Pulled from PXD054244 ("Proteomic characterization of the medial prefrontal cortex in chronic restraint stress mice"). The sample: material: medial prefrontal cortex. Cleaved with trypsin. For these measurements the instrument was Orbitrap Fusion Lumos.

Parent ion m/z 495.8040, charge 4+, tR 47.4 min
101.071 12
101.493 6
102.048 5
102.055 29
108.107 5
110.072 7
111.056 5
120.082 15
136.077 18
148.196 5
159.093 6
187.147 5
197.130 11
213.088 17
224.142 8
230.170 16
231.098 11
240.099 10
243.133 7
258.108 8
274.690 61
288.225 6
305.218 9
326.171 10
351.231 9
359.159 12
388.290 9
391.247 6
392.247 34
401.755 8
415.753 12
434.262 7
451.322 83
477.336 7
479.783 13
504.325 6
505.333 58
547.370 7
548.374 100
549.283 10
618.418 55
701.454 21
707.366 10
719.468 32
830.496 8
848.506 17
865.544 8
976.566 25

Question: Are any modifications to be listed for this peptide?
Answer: Yes; a TMTpro tag on the N-terminus and a TMTpro tag on K12.

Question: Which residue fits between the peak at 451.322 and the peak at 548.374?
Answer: The distance between the peaks is 97.052, which fits the residue mass of proline (P), 97.053.

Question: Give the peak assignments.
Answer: y2 (548.374), y1 (451.322), y2²⁺ (274.690), b2 (505.333), b3 (618.418), b1 (392.247), b4 (719.468), imm. E (102.055), b6 (976.566), b4-H2O (701.454), TE-H2O internal (213.088), b5 (848.506), TEQ internal (359.159), imm. Q (101.071), TE internal (231.098), EQ-H2O internal (240.099), tag ion (305.218), EQ internal (258.108), b5-H2O (830.496), LE internal (243.133), a2 (477.336)

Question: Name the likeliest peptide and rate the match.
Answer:
* (tmtpro)-SILTEQLETIPK(tmtpro)	99%

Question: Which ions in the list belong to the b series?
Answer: b1, b2, b3, b4, b5 and b6.

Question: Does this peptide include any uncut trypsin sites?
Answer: No, none.

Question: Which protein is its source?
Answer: Microtubule-associated protein 2 (Map2, P20357), residues 1403 to 1414.